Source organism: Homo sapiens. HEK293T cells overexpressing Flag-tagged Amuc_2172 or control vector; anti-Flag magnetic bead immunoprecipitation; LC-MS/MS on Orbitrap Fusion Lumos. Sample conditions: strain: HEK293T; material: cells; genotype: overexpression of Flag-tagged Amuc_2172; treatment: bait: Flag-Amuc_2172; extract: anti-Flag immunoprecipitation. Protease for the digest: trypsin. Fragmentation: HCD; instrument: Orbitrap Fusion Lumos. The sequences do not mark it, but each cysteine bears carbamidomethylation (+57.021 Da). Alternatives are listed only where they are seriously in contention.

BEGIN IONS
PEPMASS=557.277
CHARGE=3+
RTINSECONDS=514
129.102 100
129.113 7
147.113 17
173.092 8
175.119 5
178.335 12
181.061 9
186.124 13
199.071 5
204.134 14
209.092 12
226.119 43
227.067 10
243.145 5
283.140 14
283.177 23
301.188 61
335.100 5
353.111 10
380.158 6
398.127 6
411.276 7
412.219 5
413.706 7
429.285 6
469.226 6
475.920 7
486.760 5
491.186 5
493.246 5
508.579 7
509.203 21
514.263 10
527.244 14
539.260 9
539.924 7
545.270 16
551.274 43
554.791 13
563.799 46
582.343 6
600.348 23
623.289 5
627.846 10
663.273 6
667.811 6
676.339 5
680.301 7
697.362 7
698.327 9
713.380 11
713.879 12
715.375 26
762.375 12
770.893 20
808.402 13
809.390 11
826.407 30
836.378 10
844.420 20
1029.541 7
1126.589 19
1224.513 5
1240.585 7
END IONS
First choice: EDGNKPGKEDGNKPGK - very strong
Mods: none
Formula: C68H112N22O27
Calculated monoisotopic mass: 1668.8067 Da
Share of listed intensity explained: 71%
Bond coverage: 13 of 15
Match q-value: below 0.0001
Protein match: Immunoglobulin G-binding protein A (spa, P38507)
Neutral mass: 1668.809 Da
Stretches of unproven order: G3-N4, G11-N12
Annotation: 129.102 y1-H2O, 301.188 y3, 563.799 y11(2+), 551.274 parent-H2O(3+), 826.407 b8, 715.375 y7, 600.348 y6, 283.177 y3-H2O, 844.420 y8, 770.893 y15(2+), 1126.589 y11, 147.113 y1, 204.134 y2, 527.244 int(PGKED), 808.402 b8-H2O, 186.124 y2-H2O, 554.791 y11-H2O(2+), 762.375 y15-NH3(2+), 713.879 y14(2+) iso1, 713.380 y14(2+), 809.390 b8-NH3, 627.846 y12(2+), 227.067 b2-H2O, 514.263 y15(3+), 1029.541 y10, 475.920 y14(3+), 680.301 b7-H2O, 697.362 y7-H2O, 413.706 b8(2+), 469.226 b9-H2O(2+), 398.127 b4-H2O, 429.285 y4, 412.219 int(PGKE), 486.760 y9(2+), 243.145 int(NK), 1224.513 b12-NH3